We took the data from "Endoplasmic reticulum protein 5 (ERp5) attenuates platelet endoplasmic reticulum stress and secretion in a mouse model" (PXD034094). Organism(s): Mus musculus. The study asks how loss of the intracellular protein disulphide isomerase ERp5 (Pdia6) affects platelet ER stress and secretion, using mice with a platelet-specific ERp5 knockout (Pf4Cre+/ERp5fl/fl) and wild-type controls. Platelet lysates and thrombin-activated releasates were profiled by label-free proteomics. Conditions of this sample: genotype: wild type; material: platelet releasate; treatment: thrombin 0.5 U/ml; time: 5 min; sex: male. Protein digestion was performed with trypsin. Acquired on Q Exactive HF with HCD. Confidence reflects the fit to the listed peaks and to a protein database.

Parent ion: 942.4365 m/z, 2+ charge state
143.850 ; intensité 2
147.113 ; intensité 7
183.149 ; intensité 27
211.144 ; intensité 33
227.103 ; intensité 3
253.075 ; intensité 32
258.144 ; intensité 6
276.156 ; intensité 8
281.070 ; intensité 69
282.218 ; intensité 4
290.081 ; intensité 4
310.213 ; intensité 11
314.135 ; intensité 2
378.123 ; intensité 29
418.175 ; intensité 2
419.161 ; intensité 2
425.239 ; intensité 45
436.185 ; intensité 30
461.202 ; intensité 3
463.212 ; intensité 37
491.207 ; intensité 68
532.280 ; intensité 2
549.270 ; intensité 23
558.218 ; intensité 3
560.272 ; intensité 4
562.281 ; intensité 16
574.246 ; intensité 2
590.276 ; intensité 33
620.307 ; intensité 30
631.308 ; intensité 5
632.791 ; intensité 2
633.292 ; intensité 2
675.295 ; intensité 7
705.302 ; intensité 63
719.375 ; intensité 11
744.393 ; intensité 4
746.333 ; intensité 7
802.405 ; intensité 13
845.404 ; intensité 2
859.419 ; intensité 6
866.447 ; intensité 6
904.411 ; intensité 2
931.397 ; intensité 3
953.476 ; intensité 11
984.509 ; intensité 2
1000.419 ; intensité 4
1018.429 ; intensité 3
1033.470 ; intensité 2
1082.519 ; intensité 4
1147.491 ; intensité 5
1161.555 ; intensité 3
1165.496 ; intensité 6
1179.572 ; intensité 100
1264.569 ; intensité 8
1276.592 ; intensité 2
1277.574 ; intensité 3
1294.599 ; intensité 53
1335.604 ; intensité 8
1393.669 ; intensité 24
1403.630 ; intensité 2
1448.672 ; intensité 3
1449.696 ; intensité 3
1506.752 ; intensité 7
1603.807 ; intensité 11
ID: C(pyrocam)HPLVDPESFVALC(cam)EK (likely, 75%)
Neutral mass: 1882.858 Da
Peak annotations:
  147.113 y1
  183.149 int. PL-CO
  211.144 int. PL
  227.103 int. PE
  253.075 a2
  258.144 y2-H2O
  276.156 y2
  281.070 b2
  290.081 int. C(cam)E
  310.213 int. PLV
  314.135 int. PES
  378.123 b3
  418.175 y3-H2O
  419.161 y3-NH3
  425.239 int. PLVD
  436.185 y3
  461.202 int. PESF
  463.212 a4
  491.207 b4
  549.270 y4
  560.272 int. PESFV
  562.281 a5
  574.246 b10-H2O(2+)
  590.276 b5
  620.307 y5
  631.308 int. PESFVA
  632.791 b11(2+)
  633.292 b11(2+) 13C
  705.302 b6
  719.375 y6
  802.405 y14(2+)
  866.447 y7
  931.397 b8
  953.476 y8
  1000.419 b9-H2O
  1018.429 b9
  1082.519 y9
  1147.491 b10-H2O
  1161.555 y10-H2O
  1165.496 b10
  1179.572 y10
  1264.569 b11
  1276.592 y11-H2O
  1277.574 y11-NH3
  1294.599 y11
  1335.604 b12
  1393.669 y12
  1506.752 y13
  1603.807 y14